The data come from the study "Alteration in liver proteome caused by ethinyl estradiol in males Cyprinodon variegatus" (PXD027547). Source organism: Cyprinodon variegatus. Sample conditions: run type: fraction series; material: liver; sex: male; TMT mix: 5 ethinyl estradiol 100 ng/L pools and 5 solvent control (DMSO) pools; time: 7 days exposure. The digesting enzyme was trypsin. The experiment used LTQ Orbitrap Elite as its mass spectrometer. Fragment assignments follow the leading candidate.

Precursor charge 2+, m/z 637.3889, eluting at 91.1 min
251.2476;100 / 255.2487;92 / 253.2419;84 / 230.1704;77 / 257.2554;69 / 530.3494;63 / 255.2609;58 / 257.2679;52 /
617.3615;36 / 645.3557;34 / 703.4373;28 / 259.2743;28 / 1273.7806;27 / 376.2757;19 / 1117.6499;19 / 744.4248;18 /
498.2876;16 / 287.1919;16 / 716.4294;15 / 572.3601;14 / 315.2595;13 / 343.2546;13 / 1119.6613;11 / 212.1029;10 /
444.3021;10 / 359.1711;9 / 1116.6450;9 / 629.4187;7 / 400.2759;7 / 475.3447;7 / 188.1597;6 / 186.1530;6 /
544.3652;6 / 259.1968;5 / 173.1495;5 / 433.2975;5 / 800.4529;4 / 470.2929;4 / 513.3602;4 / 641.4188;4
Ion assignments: tag ion at 230.1704; a1 at 259.1968; b1 at 287.1919; y1 at 376.2757; y2 at 433.2975; a3 at 470.2929; b3 at 498.2876; y3 at 530.3494; a4 at 617.3615; y4 at 629.4187; b4 at 645.3557; a5 at 716.4294; b5 at 744.4248
Potential peptides:
#1 [TMT6plex]-GPNFVPGK[TMT6plex] (0.99)
PTMs: a TMT 6/10/11-plex tag on the N-terminus and a TMT 6/10/11-plex tag on K8 | Elemental formula: C54[13C]8H98N12[15N]2O14 | Error: +2.9 ppm | Explained intensity: 31% | Bonds covered: 6 of 7 | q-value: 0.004 | Measured neutral mass: 1272.763 Da | Specificity: one end was not made by the enzyme